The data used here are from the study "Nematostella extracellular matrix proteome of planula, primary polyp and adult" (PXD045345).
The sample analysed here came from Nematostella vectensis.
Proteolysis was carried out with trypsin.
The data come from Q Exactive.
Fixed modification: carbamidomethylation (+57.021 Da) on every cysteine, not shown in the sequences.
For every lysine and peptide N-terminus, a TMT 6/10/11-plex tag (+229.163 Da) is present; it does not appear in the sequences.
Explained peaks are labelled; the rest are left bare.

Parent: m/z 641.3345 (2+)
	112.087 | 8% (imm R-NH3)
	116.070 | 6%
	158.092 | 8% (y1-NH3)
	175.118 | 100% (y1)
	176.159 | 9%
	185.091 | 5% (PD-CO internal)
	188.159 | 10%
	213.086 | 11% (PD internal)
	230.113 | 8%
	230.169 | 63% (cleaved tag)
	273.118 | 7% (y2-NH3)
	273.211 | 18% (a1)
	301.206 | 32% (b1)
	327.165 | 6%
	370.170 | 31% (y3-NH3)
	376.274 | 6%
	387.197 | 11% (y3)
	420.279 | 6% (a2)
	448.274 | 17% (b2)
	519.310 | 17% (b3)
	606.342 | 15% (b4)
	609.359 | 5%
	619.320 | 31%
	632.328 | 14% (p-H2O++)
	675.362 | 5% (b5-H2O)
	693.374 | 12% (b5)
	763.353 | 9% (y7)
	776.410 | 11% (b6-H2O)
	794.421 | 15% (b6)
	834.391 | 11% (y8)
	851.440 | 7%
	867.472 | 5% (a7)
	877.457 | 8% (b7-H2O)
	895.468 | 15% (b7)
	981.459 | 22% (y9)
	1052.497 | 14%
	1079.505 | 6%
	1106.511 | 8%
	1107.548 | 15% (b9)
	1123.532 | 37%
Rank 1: AFASSTTPDR [99%]
Elemental formula: C52[13C]4H89N14[15N]O19
Cleavages seen: 8 of 9
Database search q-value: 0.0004
Source protein: Dynein axonemal heavy chain 7 (NEMVEDRAFT_v1g161999, A7RRR2)
Species: Nematostella vectensis
Order not fixed by the main ion series: P8-D9